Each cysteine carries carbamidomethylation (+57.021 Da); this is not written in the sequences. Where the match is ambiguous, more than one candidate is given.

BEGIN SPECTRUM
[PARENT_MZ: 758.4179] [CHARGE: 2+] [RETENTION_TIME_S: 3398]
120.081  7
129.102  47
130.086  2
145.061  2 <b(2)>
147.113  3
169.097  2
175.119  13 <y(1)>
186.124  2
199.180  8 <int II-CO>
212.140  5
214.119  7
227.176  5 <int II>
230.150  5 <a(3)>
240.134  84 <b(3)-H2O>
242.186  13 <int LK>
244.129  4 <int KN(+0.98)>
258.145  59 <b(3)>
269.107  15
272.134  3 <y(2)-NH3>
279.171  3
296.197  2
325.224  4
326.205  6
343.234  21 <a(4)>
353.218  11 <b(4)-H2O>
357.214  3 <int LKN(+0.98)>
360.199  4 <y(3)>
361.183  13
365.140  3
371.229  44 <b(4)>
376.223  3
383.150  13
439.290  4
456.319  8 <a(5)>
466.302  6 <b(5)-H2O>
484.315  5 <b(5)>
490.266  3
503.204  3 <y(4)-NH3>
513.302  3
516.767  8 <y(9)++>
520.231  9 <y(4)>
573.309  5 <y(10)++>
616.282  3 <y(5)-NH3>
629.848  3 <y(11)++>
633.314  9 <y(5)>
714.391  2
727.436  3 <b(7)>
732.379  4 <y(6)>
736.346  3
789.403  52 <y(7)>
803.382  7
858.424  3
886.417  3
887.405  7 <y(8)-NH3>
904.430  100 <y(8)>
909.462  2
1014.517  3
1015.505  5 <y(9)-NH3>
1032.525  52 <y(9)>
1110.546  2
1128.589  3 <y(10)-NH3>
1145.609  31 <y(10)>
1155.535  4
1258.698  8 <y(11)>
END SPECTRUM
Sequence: GSIILKN(+0.98)GVICANR, almost certain, 99%
Calculated monoisotopic mass: 1514.8239 Da
Mass error: -1.7 ppm
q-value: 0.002
Order not fixed by the main ion series: G1-S2, A12-N13

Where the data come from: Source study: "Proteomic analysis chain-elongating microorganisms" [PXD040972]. Cell pellets lysed by bead beating in TEAB/NaDOC/B-PER, TCA precipitation, reduction, alkylation, trypsin digestion, HLB SPE; nanoLC C18 (EASY-nLC 1200) with Q Exactive Plus Orbitrap, DDA top 10, label-free quantification. The protease used was trypsin. Fragmentation was done with HCD.